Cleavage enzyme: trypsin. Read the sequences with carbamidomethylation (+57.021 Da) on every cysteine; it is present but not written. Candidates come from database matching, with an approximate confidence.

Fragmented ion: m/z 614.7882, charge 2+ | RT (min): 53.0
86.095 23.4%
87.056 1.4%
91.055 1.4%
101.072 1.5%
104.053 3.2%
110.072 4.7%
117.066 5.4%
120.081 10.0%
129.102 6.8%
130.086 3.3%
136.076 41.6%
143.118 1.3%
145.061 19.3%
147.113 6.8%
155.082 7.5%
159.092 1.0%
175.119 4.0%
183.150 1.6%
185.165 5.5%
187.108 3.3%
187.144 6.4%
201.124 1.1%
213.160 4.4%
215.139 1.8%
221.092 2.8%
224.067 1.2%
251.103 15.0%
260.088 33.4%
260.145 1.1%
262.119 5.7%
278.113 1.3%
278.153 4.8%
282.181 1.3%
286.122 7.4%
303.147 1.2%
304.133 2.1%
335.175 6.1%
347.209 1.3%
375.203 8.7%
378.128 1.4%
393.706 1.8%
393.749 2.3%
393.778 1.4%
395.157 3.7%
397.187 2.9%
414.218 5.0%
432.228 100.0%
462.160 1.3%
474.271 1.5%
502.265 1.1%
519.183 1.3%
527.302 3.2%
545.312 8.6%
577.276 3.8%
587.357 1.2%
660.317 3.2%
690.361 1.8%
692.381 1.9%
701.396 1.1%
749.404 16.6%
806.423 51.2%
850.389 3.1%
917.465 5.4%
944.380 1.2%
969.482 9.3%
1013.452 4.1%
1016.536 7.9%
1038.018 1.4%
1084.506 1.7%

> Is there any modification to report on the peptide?
No, none to report.

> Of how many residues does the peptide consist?
It has 12 residues.

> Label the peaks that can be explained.
y4+ = 432.228 | y8+ = 806.423 | imm. Y = 136.076 | b3+ = 260.088 | imm. L/I = 86.095 | b2+ = 145.061 | y7+ = 749.404 | imm. F = 120.081 | y9+ = 969.482 | y7++ = 375.203 | y5+ = 545.312 | internal-PG = 155.082 | internal-PGM = 286.122 | y1+ = 147.113 | y1-H2O+ = 129.102 | y3+ = 335.175 | internal-GGF = 262.119 | a2+ = 117.066 | y4-H2O+ = 414.218 | y2+ = 278.153 | y1-NH3+ = 130.086 | imm. M = 104.053 | internal-YG = 221.092 | y6+ = 692.381 | y10+ = 1084.506 | internal-YGG = 278.113 | b6-H2O+ = 519.183 | b5-H2O+ = 462.160 | y2-H2O+ = 260.145

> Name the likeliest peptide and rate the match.
SGDYGGFLPGMK
Chance of being right: 99%

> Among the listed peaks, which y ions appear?
y1, y2, y3, y4, y5, y6, y7, y8, y9 and y10.